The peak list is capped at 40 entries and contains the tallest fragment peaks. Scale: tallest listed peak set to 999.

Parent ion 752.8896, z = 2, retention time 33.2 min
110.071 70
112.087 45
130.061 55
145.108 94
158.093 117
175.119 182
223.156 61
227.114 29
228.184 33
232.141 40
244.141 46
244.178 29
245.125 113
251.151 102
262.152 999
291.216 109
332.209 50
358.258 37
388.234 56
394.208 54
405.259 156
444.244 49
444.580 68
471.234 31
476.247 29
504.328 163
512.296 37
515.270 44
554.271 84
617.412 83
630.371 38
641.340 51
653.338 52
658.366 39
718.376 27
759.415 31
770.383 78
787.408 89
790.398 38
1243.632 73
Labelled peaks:
- 175.119: y1
- 262.152: y2
- 476.247: y4
- 718.376: y6
- 244.178: b1
- 658.366: b4
- 787.408: b5
- 394.208: b5++
- 515.270: b7++
- 1243.632: b9
- 158.093: y1-NH3
- 244.141: y2-H2O
- 245.125: y2-NH3
- 512.296: b3-NH3
- 641.340: b4-NH3
- 770.383: b5-NH3
- 630.371: a4
- 759.415: a5
- 112.087: imm R-NH3
- 145.108: intact tag
Likeliest peptide: (+144.10)-VREEEIEVDSR
Reliability: 0.99
Competing matches: none found
Mods: an iTRAQ 4-plex tag on the N-terminus
Calculated monoisotopic mass: 1503.7651 Da
Error: -0.3 ppm
Source protein: Nucleolar and coiled-body phosphoprotein 1 (NOLC1, Q14978)
Position in protein: 628-638
Organism: Homo sapiens
Neutral mass: 1503.765 Da

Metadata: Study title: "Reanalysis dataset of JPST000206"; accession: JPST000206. Derived from Homo sapiens. Protease for the digest: trypsin. Mass spectrometer: LTQ Orbitrap Velos.